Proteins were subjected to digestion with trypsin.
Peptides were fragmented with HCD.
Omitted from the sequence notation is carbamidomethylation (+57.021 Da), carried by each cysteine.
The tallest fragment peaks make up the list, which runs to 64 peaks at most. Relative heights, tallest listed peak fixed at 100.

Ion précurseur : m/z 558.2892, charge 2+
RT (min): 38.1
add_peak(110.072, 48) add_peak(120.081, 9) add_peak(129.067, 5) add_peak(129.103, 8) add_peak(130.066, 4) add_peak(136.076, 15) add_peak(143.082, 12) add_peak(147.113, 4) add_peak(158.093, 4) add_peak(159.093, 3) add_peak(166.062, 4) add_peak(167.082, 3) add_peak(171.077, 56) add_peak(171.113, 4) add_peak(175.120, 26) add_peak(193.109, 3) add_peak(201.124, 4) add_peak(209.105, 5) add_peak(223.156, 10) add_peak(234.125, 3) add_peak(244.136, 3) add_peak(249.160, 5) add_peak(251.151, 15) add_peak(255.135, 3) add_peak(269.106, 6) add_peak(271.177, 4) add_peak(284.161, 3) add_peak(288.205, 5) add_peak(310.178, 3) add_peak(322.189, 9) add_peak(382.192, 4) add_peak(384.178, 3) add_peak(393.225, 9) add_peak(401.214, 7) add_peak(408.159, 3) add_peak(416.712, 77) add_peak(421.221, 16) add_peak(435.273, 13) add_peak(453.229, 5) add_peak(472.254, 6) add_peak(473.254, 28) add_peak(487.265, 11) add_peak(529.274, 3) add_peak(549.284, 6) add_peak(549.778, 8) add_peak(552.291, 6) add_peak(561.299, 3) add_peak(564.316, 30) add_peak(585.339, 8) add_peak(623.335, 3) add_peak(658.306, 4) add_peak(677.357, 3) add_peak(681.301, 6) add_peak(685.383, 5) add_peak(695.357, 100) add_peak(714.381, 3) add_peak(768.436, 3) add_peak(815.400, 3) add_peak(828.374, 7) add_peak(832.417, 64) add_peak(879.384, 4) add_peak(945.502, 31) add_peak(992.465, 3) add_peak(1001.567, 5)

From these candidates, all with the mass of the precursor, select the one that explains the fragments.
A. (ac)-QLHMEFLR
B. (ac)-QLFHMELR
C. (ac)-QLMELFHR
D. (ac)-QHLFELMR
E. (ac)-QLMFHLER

A fits best.

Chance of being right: 99%
Fragment assignments:
| m/z | ion |
|---|---|
| 110.072 | H immonium |
| 120.081 | F immonium |
| 143.082 | a1 |
| 158.093 | y1-NH3 |
| 171.077 | b1 |
| 175.120 | y1 |
| 223.156 | int. LH-CO |
| 251.151 | int. LH |
| 269.106 | int. HM |
| 271.177 | y2-NH3 |
| 284.161 | b2 |
| 288.205 | y2 |
| 382.192 | int. LHM |
| 393.225 | a3 |
| 408.159 | int. MEF |
| 416.712 | y6++ |
| 421.221 | b3 |
| 435.273 | y3 |
| 473.254 | y7++ |
| 549.284 | precursor-H2O++ |
| 549.778 | precursor-NH3++ |
| 564.316 | y4 |
| 681.301 | b5 |
| 695.357 | y5 |
| 828.374 | b6 |
| 832.417 | y6 |
| 945.502 | y7 |